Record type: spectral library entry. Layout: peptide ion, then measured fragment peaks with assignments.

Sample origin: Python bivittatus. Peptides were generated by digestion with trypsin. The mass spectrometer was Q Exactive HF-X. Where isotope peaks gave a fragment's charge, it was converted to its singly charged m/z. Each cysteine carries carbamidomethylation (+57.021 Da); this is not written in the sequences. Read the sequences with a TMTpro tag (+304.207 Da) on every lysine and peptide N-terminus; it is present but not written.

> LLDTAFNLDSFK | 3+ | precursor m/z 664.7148
[110.072,2]
[120.081,100] "immonium F"
[183.113,2]
[191.118,2] "int AF-CO"
[199.071,5]
[200.139,8] "int NL-CO"
[201.123,2] "int LD-CO"
[203.066,2] "int DS"
[207.113,4]
[211.108,2]
[217.097,3]
[219.113,2] "int AF"
[228.134,8] "int NL"
[229.118,4] "int LD"
[230.170,7]
[233.180,2]
[262.119,20] "int FN"
[305.214,7] "cleaved tag"
[312.155,2]
[326.135,2]
[330.181,6]
[333.156,2] "int AFN"
[343.161,3] "int NLD"
[375.203,2] "int FNL"
[388.288,3]
[390.303,4] "a1"
[401.218,3]
[418.299,21] "b1"
[450.316,2]
[451.320,63] "y1"
[473.203,2]
[490.230,2] "int FNLD"
[491.294,2]
[531.383,18] "b2"
[598.389,33] "y2"
[604.378,3]
[646.409,38] "b3"
[667.410,2] "y3-H2O"
[685.420,40] "y3"
[701.451,2]
[703.431,5]
[719.461,3] "a4"
[729.446,36] "b4-H2O"
[732.437,4]
[746.469,2]
[747.457,45] "b4"
[772.488,6]
[774.467,4]
[782.436,9] "y4-H2O"
[790.500,10] "a5"
[800.442,36] "y4"
[800.483,17] "b5-H2O"
[800.489,6]
[817.488,2]
[818.494,98] "b5"
[845.522,2]
[895.518,2] "y5-H2O"
[913.532,7] "y5"
[937.568,5] "a6"
[965.562,24] "b6"
[1027.574,3] "y6"
[1051.609,3] "a7"
[1079.605,19] "b7"
[1192.689,8] "b8"
P(correct): 0.99

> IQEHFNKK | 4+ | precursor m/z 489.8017
[110.072,100] "immonium H"
[120.081,11] "immonium F"
[166.102,4]
[169.106,4]
[175.119,8]
[195.655,5]
[221.104,5]
[230.171,12]
[232.177,4]
[233.181,7]
[267.109,4]
[305.214,21] "cleaved tag"
[318.210,9]
[321.209,97]
[323.225,14]
[328.715,8]
[336.220,43]
[388.288,12]
[390.303,8] "a1"
[418.299,34] "b1"
[451.320,24] "y1"
[480.818,6]
[546.357,30] "b2"
[584.445,4]
[638.411,8]
[647.406,8] "a3"
[656.423,4]
[658.438,9]
[675.400,55] "b3"
[748.520,4]
[763.532,5]
[766.532,13]
[770.541,7]
[781.542,32]
[783.548,11]
[784.462,20] "a4"
[785.550,26]
[787.557,14]
[812.458,41] "b4"
[817.459,5]
[822.471,5]
[837.529,12]
[840.536,6]
[842.544,7]
[883.621,8] "y2"
[959.527,5] "b5"
[978.640,58]
[979.547,6]
[984.598,14]
[988.611,14]
[997.664,36] "y3"
[1144.734,40] "y4"
[1281.792,14] "y5"
[1505.873,4] "b7"
[1618.888,5]
[1635.909,21]
[1640.929,6]
[1644.948,11]
[1647.945,4]
[1779.027,5]
[1783.042,6]
[1796.048,36]
[1801.065,17]
[1956.178,26] "precursor"
P(correct): 0.99

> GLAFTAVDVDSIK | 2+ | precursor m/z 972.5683
[110.072,5]
[120.081,6] "immonium F"
[136.076,4]
[175.119,8]
[179.170,3]
[230.170,23]
[232.177,6]
[233.180,13]
[288.203,9]
[305.214,17] "cleaved tag"
[323.225,18]
[362.236,16] "b1"
[376.287,4]
[388.288,6]
[404.283,7]
[447.325,8] "a2"
[451.320,58] "y1"
[475.320,22] "b2"
[518.363,3] "a3"
[546.358,33] "b3"
[564.404,11] "y2"
[576.309,3]
[651.436,38] "y3"
[665.431,6] "a4"
[693.425,22] "b4"
[734.400,10]
[766.464,14] "y4"
[776.465,6] "b5-H2O"
[794.473,20] "b5"
[847.494,12] "b6-H2O"
[865.520,29]
[964.580,19] "b7"
[976.527,5]
[980.558,16] "y6"
[1026.553,3]
[1077.579,4]
[1079.610,35] "b8"
[1130.604,3]
[1148.619,4]
[1150.668,12] "y8"
[1178.675,10] "b9"
[1216.654,3]
[1251.712,11] "y9"
[1293.701,22] "b10"
[1311.706,3]
[1362.726,4] "b11-H2O"
[1398.781,7] "y10"
[1425.746,4]
[1469.819,5] "y11"
[1475.807,6] "b12-H2O"
[1493.818,4] "b12"
[1653.876,5]
[1711.962,3]
[1714.974,4]
[1765.973,6]
[1769.992,6]
[1782.993,50]
[1787.002,9]
[1788.009,29]
[1926.122,10]
[1944.134,100] "precursor"
[2740.435,6]
[2754.449,7]
[2759.466,18]
P(correct): 0.99

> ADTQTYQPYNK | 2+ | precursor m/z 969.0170
[136.076,2] "immonium Y"
[175.119,2]
[230.170,15]
[232.177,4]
[233.180,7]
[305.214,13] "cleaved tag"
[323.225,5]
[348.257,4] "a1"
[376.251,14] "b1"
[388.288,6]
[451.320,23] "y1"
[491.278,26] "b2"
[546.299,7]
[548.338,2] "y2-NH3"
[565.363,19] "y2"
[592.326,8] "b3"
[596.316,2]
[609.352,2]
[665.343,4]
[668.354,2]
[670.359,4]
[692.389,3] "a4"
[720.385,18] "b4"
[728.427,6] "y3"
[769.453,4]
[777.402,3]
[793.440,2] "a5"
[803.422,8] "b5-H2O"
[807.471,2] "y4-H2O"
[808.452,4] "y4-NH3"
[821.432,17] "b5"
[825.479,100] "y4"
[935.527,4]
[940.469,2]
[953.537,7] "y5"
[956.502,7] "a6"
[960.011,5] "precursor-H2O++"
[966.485,11] "b6-H2O"
[984.495,20] "b6"
[1001.521,12]
[1084.559,10] "a7"
[1094.544,4] "b7-H2O"
[1095.533,2] "b7-NH3"
[1103.549,8]
[1112.554,56] "b7"
[1116.601,8] "y6"
[1217.651,8] "y7"
[1356.694,7]
[1372.669,4] "b9"
[1446.755,6] "y9"
[1486.709,6] "b10"
[1561.782,3] "y10"
[1704.855,2]
[1711.865,8]
[1716.880,4]
[1758.868,6]
[1763.885,11]
[1775.886,26]
[1780.903,43]
[1808.920,3]
[1872.007,41]
[1892.003,2]
[1920.002,12]
[1937.023,84] "precursor"
P(correct): 0.99

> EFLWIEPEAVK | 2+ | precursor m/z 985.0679
[110.072,3]
[120.081,3] "immonium F"
[136.076,3]
[159.092,5] "immonium W"
[175.119,2]
[179.170,2]
[227.103,3] "int EP"
[230.170,17]
[232.177,4]
[233.180,10]
[298.140,5] "int PEA"
[300.171,2] "int LW"
[305.214,15] "cleaved tag"
[323.225,5]
[338.134,2]
[369.213,2]
[388.288,5]
[397.208,3] "int PEAV"
[406.262,7] "a1"
[418.299,3]
[434.257,41] "b1"
[447.239,2] "int FLW"
[450.316,2]
[451.320,65] "y1"
[519.346,2]
[543.314,2]
[550.389,21] "y2"
[553.331,9] "a2"
[581.326,48] "b2"
[615.348,2]
[618.358,2]
[621.426,24] "y3"
[666.415,14] "a3"
[686.383,6]
[692.403,6]
[694.410,80] "b3"
[750.469,4] "y4"
[836.499,6]
[846.520,2]
[847.521,100] "y5"
[852.494,19] "a4"
[864.514,3]
[874.533,3]
[880.489,61] "b4"
[958.553,15] "y6-H2O"
[965.579,5] "a5"
[977.568,4]
[993.573,44] "b5"
[1089.648,18] "y7"
[1094.620,4] "a6"
[1122.616,57] "b6"
[1275.727,16] "y8"
[1348.712,5] "b8"
[1388.814,5] "y9"
[1419.747,5] "b9"
[1518.816,5] "b10"
[1535.883,4] "y10"
[1664.917,2]
[1739.960,2]
[1793.989,2]
[1807.995,22]
[1813.010,26]
[1951.120,29]
[1969.130,57] "precursor"
P(correct): 0.99